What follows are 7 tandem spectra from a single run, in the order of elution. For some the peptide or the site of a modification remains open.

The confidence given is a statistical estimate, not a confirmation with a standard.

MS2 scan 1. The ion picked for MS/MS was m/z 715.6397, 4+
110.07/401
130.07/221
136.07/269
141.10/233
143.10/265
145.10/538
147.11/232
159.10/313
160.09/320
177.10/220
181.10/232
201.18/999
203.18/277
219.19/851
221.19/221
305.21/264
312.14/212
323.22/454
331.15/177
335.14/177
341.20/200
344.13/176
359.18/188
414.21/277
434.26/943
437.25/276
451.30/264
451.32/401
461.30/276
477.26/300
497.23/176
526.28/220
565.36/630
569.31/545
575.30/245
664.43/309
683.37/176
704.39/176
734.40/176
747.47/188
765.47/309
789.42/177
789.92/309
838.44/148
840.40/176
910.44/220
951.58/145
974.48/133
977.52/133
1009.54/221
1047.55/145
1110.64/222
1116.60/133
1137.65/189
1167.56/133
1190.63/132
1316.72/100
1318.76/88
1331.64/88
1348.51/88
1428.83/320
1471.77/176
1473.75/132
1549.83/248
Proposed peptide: (itraq8)-EPRPPQQPESQPSGAGFTVNK(itraq8)
Probability: 0.80
Alternatives: (itraq8)-EPRPPQQPQSQPSGAGFTVNK(itraq8) as its M+1 isotope 0.10
Another sequence also explains some of the peaks.
Fragment ions (top candidate):
110.07/401 <unknown>
130.07/221 <unknown>
136.07/269 <unknown>
141.10/233 <unknown>
143.10/265 <unknown>
145.10/538 <unknown>
147.11/232 <unknown>
159.10/313 <unknown>
160.09/320 <unknown>
177.10/220 <unknown>
181.10/232 <unknown>
201.18/999 <unknown>
203.18/277 <unknown>
219.19/851 <unknown>
221.19/221 <unknown>
305.21/264 <unknown>
312.14/212 <unknown>
323.22/454 <unknown>
331.15/177 <unknown>
335.14/177 <unknown>
341.20/200 <unknown>
344.13/176 <unknown>
359.18/188 <unknown>
414.21/277 <unknown>
434.26/943 <b1>
437.25/276 <unknown>
451.30/264 <unknown>
451.32/401 <y1>
461.30/276 <unknown>
477.26/300 <unknown>
497.23/176 <unknown>
526.28/220 <unknown>
565.36/630 <y2>
569.31/545 <b7++>
575.30/245 <unknown>
664.43/309 <y3>
683.37/176 <unknown>
704.39/176 <unknown>
734.40/176 <unknown>
747.47/188 <y4-H2O>
765.47/309 <y4>
789.42/177 <unknown>
789.92/309 <b11++>
838.44/148 <b12++>
840.40/176 <unknown>
910.44/220 <unknown>
951.58/145 <unknown>
974.48/133 <b16++>
977.52/133 <unknown>
1009.54/221 <unknown>
1047.55/145 <unknown>
1110.64/222 <unknown>
1116.60/133 <unknown>
1137.65/189 <b7>
1167.56/133 <unknown>
1190.63/132 <unknown>
1316.72/100 <unknown>
1318.76/88 <unknown>
1331.64/88 <unknown>
1348.51/88 <unknown>
1428.83/320 <unknown>
1471.77/176 <unknown>
1473.75/132 <unknown>
1549.83/248 <unknown>

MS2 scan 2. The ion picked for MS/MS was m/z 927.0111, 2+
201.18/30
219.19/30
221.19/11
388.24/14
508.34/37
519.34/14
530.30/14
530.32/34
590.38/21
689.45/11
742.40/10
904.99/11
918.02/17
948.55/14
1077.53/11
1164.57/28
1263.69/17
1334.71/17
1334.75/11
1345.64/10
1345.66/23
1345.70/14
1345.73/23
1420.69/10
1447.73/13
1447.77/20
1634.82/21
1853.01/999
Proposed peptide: (itraq8)-QPDPHDHTLGK(itraq8)
Probability: 0.45
Fragment ions:
201.18/30 <unknown>
219.19/30 <unknown>
221.19/11 <unknown>
388.24/14 <unknown>
508.34/37 <y2>
519.34/14 <unknown>
530.30/14 <unknown>
530.32/34 <b2>
590.38/21 <unknown>
689.45/11 <unknown>
742.40/10 <b4>
904.99/11 <unknown>
918.02/17 <precursor-H2O++>
948.55/14 <unknown>
1077.53/11 <unknown>
1164.57/28 <unknown>
1263.69/17 <unknown>
1334.71/17 <unknown>
1334.75/11 <unknown>
1345.64/10 <unknown>
1345.66/23 <b9>
1345.70/14 <unknown>
1345.73/23 <unknown>
1420.69/10 <unknown>
1447.73/13 <unknown>
1447.77/20 <unknown>
1634.82/21 <unknown>
1853.01/999 <precursor>

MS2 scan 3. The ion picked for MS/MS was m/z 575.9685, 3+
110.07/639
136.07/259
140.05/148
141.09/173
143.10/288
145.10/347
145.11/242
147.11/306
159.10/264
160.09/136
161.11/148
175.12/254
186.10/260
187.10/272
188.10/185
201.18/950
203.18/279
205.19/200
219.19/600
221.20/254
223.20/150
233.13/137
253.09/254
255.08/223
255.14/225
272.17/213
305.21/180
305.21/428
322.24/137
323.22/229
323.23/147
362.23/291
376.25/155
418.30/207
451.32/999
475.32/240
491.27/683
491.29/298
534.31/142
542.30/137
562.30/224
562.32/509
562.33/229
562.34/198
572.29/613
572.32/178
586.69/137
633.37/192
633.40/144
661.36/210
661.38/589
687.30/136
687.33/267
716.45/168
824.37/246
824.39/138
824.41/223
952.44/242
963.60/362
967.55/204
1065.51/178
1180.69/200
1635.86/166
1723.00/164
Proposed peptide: unidentified

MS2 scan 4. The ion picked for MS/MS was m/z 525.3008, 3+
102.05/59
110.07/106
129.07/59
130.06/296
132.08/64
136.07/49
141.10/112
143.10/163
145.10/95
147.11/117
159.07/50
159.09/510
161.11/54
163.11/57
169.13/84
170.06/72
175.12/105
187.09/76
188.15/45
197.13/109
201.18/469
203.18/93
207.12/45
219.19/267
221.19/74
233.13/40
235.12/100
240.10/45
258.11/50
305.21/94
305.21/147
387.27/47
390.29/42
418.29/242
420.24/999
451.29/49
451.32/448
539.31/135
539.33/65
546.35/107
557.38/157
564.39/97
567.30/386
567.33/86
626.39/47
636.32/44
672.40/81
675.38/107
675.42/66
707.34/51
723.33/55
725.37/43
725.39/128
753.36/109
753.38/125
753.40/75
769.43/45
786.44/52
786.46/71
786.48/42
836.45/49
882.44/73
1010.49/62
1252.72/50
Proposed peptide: (itraq8)-DFWEQIK(itraq8)
Probability: 0.90
Modified residues: an iTRAQ 8-plex tag on the N-terminus and an iTRAQ 8-plex tag on K7; Protein match: Uncharacterized protein (Ahy_A05g022374, A0A445D0L3); Protein positions: 256-262; Taxon: Arachis hypogaea; Order not fixed by the main ion series: none
Fragment ions:
102.05/59 <E immonium>
110.07/106 <unknown>
129.07/59 <unknown>
130.06/296 <unknown>
132.08/64 <unknown>
136.07/49 <unknown>
141.10/112 <unknown>
143.10/163 <unknown>
145.10/95 <unknown>
147.11/117 <unknown>
159.07/50 <unknown>
159.09/510 <W immonium>
161.11/54 <unknown>
163.11/57 <unknown>
169.13/84 <unknown>
170.06/72 <unknown>
175.12/105 <unknown>
187.09/76 <unknown>
188.15/45 <unknown>
197.13/109 <unknown>
201.18/469 <unknown>
203.18/93 <unknown>
207.12/45 <unknown>
219.19/267 <unknown>
221.19/74 <unknown>
233.13/40 <unknown>
235.12/100 <unknown>
240.10/45 <unknown>
258.11/50 <unknown>
305.21/94 <unknown>
305.21/147 <intact tag>
387.27/47 <unknown>
390.29/42 <unknown>
418.29/242 <unknown>
420.24/999 <b1>
451.29/49 <unknown>
451.32/448 <y1>
539.31/135 <a2>
539.33/65 <unknown>
546.35/107 <unknown>
557.38/157 <unknown>
564.39/97 <y2>
567.30/386 <b2>
567.33/86 <unknown>
626.39/47 <unknown>
636.32/44 <unknown>
672.40/81 <unknown>
675.38/107 <unknown>
675.42/66 <y3-NH3>
707.34/51 <unknown>
723.33/55 <unknown>
725.37/43 <unknown>
725.39/128 <a3>
753.36/109 <unknown>
753.38/125 <b3>
753.40/75 <unknown>
769.43/45 <unknown>
786.44/52 <unknown>
786.46/71 <unknown>
786.48/42 <unknown>
836.45/49 <unknown>
882.44/73 <b4>
1010.49/62 <b5>
1252.72/50 <unknown>

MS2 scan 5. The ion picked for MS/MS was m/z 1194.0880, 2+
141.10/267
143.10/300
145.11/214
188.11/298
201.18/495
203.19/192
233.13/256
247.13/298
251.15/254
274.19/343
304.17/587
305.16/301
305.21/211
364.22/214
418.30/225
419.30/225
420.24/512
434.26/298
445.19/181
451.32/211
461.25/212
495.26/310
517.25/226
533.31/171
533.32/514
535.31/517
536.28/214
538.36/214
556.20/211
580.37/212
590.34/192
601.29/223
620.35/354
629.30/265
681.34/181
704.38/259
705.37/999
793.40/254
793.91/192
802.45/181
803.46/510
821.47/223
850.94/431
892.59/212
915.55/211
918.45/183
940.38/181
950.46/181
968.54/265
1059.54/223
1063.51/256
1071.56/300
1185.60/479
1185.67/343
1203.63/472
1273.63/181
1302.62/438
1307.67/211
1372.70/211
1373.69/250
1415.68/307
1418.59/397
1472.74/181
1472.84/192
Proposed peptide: no reliable match

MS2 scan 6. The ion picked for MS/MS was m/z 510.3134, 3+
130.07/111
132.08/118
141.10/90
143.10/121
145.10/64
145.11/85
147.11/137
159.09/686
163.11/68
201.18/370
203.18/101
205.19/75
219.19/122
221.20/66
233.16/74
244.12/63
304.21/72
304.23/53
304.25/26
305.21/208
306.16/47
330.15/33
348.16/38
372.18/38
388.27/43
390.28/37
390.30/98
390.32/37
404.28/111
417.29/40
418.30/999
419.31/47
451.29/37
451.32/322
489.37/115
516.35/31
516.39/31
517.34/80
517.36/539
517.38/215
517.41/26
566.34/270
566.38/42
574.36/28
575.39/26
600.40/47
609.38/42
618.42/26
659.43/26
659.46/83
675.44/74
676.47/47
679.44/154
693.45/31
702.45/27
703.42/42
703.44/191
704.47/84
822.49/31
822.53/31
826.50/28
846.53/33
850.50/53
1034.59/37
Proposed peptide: (itraq8)-LVWFLDK(itraq8)
Probability: 0.90
Modified residues: an iTRAQ 8-plex tag on the N-terminus and an iTRAQ 8-plex tag on K7; Order not fixed by the main ion series: none
Fragment ions:
130.07/111 <unknown>
132.08/118 <unknown>
141.10/90 <unknown>
143.10/121 <unknown>
145.10/64 <unknown>
145.11/85 <unknown>
147.11/137 <unknown>
159.09/686 <W immonium>
163.11/68 <unknown>
201.18/370 <unknown>
203.18/101 <unknown>
205.19/75 <unknown>
219.19/122 <unknown>
221.20/66 <unknown>
233.16/74 <unknown>
244.12/63 <unknown>
304.21/72 <unknown>
304.23/53 <unknown>
304.25/26 <unknown>
305.21/208 <intact tag>
306.16/47 <unknown>
330.15/33 <unknown>
348.16/38 <unknown>
372.18/38 <unknown>
388.27/43 <unknown>
390.28/37 <unknown>
390.30/98 <a1>
390.32/37 <unknown>
404.28/111 <unknown>
417.29/40 <unknown>
418.30/999 <b1>
419.31/47 <unknown>
451.29/37 <unknown>
451.32/322 <y1>
489.37/115 <a2>
516.35/31 <unknown>
516.39/31 <unknown>
517.34/80 <unknown>
517.36/539 <b2>
517.38/215 <unknown>
517.41/26 <unknown>
566.34/270 <y2>
566.38/42 <unknown>
574.36/28 <unknown>
575.39/26 <unknown>
600.40/47 <unknown>
609.38/42 <unknown>
618.42/26 <unknown>
659.43/26 <unknown>
659.46/83 <unknown>
675.44/74 <unknown>
676.47/47 <unknown>
679.44/154 <unknown>
693.45/31 <unknown>
702.45/27 <unknown>
703.42/42 <unknown>
703.44/191 <b3>
704.47/84 <unknown>
822.49/31 <unknown>
822.53/31 <unknown>
826.50/28 <y4>
846.53/33 <unknown>
850.50/53 <b4>
1034.59/37 <unknown>

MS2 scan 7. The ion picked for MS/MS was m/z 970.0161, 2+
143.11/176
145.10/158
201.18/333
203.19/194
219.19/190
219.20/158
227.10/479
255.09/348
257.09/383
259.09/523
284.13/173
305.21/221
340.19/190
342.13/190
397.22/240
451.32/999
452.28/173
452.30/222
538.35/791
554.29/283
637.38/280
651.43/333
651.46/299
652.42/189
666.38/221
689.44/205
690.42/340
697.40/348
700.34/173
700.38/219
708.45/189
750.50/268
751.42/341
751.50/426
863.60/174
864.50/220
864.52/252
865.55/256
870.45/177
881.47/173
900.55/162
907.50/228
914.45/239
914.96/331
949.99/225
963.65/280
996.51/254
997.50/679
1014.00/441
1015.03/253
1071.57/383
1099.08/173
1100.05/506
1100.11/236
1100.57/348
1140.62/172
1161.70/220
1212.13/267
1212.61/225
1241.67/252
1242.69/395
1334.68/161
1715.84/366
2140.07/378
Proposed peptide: not identified

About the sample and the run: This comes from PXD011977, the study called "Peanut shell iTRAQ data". Species of origin: Arachis hypogaea. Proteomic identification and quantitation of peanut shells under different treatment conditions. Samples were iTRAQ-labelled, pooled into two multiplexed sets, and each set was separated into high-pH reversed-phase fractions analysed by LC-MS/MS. Recorded for this sample: run type: fraction series; material: shell; extract: high-pH reversed-phase peptide fraction; itraq channels: mixed treatment conditions. The protease here was trypsin. Instrument = TripleTOF 5600.